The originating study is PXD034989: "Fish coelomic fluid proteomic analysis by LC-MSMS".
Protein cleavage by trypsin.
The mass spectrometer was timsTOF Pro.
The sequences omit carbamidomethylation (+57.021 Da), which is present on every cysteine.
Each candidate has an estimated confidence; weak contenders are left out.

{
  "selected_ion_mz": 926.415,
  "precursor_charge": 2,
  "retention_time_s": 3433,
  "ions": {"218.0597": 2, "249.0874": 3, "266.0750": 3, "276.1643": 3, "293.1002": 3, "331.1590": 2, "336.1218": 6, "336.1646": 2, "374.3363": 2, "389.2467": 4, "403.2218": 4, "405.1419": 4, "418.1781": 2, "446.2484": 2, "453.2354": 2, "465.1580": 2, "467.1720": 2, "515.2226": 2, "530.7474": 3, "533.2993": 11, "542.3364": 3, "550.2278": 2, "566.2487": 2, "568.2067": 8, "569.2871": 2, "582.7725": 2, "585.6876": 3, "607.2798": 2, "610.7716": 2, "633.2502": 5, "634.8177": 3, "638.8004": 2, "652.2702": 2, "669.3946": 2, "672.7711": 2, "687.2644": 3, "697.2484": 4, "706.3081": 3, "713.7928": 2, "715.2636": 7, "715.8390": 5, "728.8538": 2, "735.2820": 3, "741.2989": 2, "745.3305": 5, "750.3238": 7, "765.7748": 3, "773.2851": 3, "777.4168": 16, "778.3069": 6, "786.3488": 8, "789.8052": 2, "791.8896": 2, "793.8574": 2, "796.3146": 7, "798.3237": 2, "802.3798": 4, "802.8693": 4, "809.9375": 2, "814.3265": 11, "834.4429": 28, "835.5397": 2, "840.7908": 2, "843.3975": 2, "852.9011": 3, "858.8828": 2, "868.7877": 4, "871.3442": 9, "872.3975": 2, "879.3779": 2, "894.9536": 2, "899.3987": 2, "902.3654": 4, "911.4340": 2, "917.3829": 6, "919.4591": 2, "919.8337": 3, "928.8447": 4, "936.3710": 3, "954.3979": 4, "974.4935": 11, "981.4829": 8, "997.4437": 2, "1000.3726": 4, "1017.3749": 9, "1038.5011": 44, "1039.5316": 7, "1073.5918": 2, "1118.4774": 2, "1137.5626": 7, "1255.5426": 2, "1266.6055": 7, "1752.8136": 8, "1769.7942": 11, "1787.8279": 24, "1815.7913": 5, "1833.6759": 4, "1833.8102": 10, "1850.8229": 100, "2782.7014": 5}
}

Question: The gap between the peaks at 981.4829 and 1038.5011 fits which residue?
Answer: The spacing comes out at 57.0182. That corresponds to glycine (G), residue mass 57.0215.

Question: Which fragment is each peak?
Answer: y2 at 276.16, y3 at 389.25, y5 at 533.30, y7 at 777.42, y8 at 834.44, y9 at 981.48, y10 at 1038.50, y11 at 1137.56, y11^2 at 569.29, y12 at 1266.61, y15^2 at 802.38, y16^2 at 852.90, b2 at 249.09, b3 at 336.12, b6 at 715.26, b7 at 814.33, b8 at 871.34, y15-NH3^2 at 793.86, b4-H2O at 405.14, b5-H2O at 568.21, b6-H2O at 697.25, b7-CH4SO at 750.32, b7-H2O at 796.31, b9-H2O at 1000.37, a6 at 687.26, internal SSYE at 467.17

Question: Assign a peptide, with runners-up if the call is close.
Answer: M[+15.9949]TSSYEVGM[+15.9949]GPFGSITR [firm, 99%]